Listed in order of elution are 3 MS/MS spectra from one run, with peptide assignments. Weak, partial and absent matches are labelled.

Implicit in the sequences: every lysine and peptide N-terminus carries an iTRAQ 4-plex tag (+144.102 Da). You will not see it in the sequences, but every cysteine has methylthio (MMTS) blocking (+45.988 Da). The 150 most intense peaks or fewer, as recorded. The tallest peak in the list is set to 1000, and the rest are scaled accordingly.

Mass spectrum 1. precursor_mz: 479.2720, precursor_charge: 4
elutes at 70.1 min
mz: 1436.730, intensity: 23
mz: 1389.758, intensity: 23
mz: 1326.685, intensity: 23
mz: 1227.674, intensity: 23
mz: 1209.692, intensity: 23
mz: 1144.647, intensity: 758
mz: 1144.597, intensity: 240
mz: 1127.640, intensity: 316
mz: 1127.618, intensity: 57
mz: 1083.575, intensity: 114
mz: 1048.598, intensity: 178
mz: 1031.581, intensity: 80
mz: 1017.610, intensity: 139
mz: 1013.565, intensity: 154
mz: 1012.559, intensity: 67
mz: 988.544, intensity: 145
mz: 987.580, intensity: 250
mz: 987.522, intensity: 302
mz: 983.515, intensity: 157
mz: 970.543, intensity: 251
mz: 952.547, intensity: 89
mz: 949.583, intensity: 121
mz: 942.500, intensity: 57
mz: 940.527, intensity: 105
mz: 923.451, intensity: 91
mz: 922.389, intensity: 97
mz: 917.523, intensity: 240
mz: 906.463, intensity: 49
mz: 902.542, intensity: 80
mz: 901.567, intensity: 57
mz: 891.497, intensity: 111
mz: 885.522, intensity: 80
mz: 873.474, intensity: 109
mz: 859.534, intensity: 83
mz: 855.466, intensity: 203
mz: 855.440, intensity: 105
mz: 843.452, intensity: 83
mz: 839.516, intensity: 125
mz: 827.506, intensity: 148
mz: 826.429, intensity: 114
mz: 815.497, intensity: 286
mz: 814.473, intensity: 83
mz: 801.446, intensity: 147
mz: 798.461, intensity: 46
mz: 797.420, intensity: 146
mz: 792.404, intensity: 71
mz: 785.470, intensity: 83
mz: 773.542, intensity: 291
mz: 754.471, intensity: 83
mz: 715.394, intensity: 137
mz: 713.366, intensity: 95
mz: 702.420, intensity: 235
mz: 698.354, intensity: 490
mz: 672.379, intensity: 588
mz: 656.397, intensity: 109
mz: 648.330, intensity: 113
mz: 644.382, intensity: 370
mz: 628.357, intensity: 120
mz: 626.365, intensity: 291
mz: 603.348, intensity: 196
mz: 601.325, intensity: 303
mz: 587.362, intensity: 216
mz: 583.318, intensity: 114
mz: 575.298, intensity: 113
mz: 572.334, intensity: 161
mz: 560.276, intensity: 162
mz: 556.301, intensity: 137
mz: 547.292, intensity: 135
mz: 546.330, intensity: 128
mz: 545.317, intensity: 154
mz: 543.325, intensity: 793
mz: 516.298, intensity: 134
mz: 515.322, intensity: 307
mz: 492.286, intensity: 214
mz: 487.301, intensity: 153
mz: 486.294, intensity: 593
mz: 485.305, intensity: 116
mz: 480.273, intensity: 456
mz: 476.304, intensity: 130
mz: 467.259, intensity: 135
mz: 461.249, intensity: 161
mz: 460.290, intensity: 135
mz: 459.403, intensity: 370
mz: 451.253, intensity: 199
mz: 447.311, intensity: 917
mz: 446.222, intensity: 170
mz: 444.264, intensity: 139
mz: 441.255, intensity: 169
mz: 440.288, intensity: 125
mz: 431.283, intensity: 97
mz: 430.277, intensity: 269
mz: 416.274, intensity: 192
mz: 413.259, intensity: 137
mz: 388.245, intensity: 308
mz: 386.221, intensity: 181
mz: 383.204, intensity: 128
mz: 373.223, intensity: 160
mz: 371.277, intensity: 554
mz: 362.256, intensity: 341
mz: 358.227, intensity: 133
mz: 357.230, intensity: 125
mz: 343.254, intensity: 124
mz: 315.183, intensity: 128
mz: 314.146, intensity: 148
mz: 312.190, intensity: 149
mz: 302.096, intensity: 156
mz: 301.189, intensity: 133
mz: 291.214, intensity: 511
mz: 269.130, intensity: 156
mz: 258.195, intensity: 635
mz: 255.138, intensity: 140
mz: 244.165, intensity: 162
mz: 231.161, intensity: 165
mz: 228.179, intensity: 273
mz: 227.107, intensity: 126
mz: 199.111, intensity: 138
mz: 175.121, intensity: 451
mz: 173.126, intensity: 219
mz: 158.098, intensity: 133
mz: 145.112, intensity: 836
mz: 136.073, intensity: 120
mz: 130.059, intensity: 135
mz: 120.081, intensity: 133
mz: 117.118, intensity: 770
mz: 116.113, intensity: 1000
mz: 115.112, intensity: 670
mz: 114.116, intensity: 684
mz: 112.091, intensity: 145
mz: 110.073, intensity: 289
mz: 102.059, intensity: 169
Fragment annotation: reporter (116.113); y2+ (447.311); reporter (117.118); y8+ (1144.647); reporter (114.116); reporter (115.112); b1+ (258.195); b2+ (371.277); y1+ (175.121); y8-NH3+ (1127.640); y5++ (416.274); y3-NH3+ (545.317); y11++ (715.394); b9+ (1083.575)
Candidate sequences:
* LINGEVPESLRDKR (50%)
* other (50%)

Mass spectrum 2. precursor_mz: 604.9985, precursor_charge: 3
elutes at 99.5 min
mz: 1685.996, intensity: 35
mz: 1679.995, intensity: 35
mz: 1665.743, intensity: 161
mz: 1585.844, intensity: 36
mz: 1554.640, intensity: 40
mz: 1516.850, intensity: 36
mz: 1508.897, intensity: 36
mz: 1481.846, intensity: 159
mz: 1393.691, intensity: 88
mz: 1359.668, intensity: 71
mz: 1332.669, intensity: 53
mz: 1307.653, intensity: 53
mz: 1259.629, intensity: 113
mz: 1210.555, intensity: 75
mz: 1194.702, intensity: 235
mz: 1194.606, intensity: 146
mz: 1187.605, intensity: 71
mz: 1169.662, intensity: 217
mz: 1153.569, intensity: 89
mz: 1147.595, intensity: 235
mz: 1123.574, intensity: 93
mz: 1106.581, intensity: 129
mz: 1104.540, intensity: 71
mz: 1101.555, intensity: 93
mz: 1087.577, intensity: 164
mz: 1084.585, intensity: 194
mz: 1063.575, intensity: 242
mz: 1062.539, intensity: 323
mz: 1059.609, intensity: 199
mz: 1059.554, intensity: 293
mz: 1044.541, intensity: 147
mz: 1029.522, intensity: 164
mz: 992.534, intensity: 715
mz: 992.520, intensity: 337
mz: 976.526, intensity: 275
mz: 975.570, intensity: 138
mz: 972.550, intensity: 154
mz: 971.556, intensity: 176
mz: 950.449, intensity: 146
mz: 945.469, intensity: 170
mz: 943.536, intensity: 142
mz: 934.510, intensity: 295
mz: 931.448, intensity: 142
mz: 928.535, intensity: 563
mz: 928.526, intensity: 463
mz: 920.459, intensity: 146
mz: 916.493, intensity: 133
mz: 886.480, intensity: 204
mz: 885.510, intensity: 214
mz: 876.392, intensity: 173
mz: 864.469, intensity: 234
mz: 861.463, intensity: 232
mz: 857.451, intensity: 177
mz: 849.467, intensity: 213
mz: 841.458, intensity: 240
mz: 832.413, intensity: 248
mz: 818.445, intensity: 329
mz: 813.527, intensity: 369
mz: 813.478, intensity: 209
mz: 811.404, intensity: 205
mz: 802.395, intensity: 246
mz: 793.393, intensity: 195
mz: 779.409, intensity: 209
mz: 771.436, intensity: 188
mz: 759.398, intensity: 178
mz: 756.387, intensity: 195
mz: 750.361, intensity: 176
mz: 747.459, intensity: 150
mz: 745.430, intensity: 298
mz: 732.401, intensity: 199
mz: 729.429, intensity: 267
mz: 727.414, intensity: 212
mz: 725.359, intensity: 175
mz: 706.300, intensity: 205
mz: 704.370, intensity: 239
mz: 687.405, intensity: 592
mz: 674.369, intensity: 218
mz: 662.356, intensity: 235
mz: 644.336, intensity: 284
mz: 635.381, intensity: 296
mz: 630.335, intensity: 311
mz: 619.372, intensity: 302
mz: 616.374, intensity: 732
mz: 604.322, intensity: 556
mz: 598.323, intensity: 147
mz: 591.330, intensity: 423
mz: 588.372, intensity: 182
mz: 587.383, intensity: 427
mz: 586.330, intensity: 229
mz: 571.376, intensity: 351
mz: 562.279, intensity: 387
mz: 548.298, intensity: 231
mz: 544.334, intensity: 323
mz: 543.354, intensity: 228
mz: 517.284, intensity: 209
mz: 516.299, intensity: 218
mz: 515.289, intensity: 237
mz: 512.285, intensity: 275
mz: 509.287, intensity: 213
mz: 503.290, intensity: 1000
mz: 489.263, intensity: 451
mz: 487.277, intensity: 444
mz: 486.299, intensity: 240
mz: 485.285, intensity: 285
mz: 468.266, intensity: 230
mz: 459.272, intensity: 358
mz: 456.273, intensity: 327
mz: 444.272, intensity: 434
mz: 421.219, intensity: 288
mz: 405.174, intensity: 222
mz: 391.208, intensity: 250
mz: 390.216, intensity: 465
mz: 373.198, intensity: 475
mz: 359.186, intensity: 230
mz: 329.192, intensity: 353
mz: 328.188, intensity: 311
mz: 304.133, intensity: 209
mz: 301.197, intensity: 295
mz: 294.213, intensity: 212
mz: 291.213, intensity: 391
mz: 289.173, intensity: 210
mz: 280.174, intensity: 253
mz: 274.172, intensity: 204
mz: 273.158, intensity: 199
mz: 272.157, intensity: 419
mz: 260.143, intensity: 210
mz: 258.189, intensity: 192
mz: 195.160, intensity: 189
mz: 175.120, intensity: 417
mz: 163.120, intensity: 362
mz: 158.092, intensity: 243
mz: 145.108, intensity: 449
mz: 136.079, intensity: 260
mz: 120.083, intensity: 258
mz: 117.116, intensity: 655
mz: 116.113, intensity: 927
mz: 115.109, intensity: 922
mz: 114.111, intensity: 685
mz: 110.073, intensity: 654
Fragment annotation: none
Candidate sequences: unidentified

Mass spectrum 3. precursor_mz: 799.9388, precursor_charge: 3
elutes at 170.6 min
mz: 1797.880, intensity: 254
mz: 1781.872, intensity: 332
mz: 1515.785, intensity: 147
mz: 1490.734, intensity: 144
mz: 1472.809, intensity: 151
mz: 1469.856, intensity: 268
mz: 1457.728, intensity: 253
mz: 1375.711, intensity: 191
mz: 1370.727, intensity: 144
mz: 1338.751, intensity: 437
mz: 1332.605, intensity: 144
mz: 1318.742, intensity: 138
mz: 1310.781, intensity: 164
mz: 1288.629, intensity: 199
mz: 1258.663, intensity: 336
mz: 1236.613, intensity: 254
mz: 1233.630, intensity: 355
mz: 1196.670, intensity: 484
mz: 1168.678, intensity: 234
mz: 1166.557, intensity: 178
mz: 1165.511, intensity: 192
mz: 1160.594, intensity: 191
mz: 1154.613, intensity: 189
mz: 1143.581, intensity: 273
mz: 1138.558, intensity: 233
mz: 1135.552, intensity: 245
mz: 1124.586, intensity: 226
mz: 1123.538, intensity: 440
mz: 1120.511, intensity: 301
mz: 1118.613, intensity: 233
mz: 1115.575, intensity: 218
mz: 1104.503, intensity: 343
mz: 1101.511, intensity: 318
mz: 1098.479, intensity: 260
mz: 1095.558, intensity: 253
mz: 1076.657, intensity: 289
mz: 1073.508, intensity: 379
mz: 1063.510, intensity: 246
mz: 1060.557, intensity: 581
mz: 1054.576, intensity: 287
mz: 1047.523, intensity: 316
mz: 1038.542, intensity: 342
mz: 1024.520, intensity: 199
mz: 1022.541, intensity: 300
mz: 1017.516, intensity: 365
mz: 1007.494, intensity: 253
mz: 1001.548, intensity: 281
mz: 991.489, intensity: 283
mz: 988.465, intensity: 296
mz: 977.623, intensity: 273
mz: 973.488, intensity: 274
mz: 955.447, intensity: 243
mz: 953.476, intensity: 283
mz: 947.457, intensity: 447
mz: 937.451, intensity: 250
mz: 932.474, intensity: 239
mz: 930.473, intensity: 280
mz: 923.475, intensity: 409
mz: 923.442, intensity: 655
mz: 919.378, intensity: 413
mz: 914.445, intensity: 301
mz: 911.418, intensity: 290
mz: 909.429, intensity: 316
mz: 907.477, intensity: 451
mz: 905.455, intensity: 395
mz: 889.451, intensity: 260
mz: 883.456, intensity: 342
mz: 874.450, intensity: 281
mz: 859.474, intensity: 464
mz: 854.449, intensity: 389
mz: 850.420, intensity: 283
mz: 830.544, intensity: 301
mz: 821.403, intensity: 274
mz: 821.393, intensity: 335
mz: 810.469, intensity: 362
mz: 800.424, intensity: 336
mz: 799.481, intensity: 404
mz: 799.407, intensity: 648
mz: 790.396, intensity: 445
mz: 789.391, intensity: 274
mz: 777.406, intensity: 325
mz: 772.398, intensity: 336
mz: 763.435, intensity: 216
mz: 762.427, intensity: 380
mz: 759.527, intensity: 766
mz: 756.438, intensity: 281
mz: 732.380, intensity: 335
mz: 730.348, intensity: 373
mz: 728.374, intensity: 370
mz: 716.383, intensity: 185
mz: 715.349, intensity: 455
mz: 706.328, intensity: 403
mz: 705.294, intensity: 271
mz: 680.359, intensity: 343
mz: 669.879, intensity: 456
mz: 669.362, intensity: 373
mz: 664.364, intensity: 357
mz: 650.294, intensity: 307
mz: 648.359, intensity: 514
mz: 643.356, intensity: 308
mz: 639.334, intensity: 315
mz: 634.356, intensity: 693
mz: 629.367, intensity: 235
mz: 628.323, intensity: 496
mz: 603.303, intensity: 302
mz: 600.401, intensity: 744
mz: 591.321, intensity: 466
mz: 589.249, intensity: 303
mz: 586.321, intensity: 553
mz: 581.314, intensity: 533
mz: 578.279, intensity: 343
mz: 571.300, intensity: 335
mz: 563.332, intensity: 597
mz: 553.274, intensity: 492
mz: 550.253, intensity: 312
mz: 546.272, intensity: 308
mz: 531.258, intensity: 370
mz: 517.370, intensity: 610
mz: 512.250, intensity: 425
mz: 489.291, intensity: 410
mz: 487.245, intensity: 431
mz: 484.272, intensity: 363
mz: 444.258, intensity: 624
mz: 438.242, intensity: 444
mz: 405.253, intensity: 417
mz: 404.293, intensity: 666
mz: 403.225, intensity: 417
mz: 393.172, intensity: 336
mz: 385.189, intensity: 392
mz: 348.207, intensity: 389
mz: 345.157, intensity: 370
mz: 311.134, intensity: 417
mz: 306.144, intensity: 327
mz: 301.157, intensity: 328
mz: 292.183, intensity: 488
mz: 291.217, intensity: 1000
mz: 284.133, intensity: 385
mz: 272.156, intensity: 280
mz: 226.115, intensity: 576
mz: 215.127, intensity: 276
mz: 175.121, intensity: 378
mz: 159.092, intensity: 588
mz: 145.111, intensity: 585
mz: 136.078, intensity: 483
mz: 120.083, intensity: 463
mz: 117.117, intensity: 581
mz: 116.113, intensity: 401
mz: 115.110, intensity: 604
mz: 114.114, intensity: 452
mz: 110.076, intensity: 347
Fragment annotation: none
Candidate sequences: none found

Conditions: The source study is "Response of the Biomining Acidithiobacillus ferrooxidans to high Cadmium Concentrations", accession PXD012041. Organism of origin: Acidithiobacillus ferrooxidans ATCC 53993. Conditions of this sample: strain: ATCC 53993; material: cells; itraq mix: control (114), adapted to 100 mM CdSO4 (115), 60 min shock in 75 mM CdSO4 (116). The enzyme used for digestion was trypsin. Instrument | TripleTOF 5600.